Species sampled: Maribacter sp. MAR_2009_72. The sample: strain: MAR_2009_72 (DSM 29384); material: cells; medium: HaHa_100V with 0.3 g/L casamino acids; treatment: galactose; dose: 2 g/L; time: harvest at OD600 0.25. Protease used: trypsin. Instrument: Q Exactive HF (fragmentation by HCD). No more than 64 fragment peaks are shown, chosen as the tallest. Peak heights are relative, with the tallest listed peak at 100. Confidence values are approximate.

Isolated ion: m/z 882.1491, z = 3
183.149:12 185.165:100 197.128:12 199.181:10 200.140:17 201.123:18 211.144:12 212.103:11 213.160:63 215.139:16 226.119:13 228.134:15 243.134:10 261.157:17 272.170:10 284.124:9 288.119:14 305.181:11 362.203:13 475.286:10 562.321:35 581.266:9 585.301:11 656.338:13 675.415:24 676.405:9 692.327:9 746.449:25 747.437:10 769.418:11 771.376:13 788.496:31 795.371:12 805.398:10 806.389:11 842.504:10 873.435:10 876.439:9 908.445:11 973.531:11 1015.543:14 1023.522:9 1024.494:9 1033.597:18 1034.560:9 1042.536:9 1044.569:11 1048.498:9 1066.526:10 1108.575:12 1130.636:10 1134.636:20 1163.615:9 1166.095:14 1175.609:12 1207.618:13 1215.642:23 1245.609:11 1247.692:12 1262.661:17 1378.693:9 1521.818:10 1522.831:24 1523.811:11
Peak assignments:
* 305.181 = y3
* 746.449 = y8
* 1033.597 = y11
* 1134.636 = y12
* 585.301 = b5
* 769.418 = b7
* 200.140 = y2-18
* 201.123 = y2-17
Best candidate: IGEWVLAVGNPFNLTSTVTAGIVSAK
Match confidence: tentative
Neutral mass: 2643.425 Da